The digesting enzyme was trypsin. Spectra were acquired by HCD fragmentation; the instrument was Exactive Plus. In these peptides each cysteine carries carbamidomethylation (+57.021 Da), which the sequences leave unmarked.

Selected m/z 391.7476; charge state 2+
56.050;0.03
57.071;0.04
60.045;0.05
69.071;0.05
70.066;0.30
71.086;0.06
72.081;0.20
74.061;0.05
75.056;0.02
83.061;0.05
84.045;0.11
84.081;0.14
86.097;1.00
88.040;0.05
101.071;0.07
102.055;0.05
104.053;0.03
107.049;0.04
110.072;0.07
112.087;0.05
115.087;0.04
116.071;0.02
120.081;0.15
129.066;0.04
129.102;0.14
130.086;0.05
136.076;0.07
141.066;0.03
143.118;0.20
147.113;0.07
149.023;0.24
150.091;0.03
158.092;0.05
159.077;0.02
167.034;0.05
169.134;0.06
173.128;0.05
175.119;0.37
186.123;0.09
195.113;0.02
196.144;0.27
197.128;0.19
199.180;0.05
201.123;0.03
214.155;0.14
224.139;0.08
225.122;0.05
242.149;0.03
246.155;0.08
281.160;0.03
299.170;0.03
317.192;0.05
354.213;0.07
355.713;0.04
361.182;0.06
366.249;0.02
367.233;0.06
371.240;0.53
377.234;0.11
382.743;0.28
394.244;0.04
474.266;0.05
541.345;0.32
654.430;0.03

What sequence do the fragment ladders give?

Neutral mass 781.481 Da (precursor m/z 391.7476, 2+).

y series, C-terminal residue first, counted from water plus a proton (19.018):
y1 175.119: +156.101 = R
y3 371.240: +196.121 = a gap that fits P + V (order open)
y5 541.345: +170.105 = a gap that fits A + V, or G + L/I (order open)
y6 654.430: +113.085 = L/I
Between the last y ion and the whole peptide (MH+): 128.06 = Q

b ions: N-terminus first, starting mass one proton (1.007):
b2 242.149: +241.142 = a gap that fits L/I + Q (order open)
b3 299.170: +57.021 = G

The complement of y 371.240 lies 113.09 from b 299.170: L/I

Combined: QLGL[196.121 Da]R. These steps give only the mass of each gap. Any L could be I.

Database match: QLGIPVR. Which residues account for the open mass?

The gap of 196.121 is PV, calculated 196.121.
Total: 781.481 Da calculated, 781.481 Da from the precursor.

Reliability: 0.99
Peak labels:
  70.066 imm P
  72.081 imm V
  84.045 imm Q-NH3
  86.097 imm L/I
  101.071 a1
  112.087 imm R-NH3
  158.092 y1-NH3
  169.134 int(PV-CO)
  175.119 y1
  197.128 int(PV)
  214.155 a2
  224.139 b2-H2O
  225.122 b2-NH3
  242.149 b2
  281.160 b3-H2O
  299.170 b3
  354.213 y3-NH3
  367.233 int(GIPV)
  371.240 y3
  382.743 p-H2O++
  394.244 b4-H2O
  541.345 y5
  654.430 y6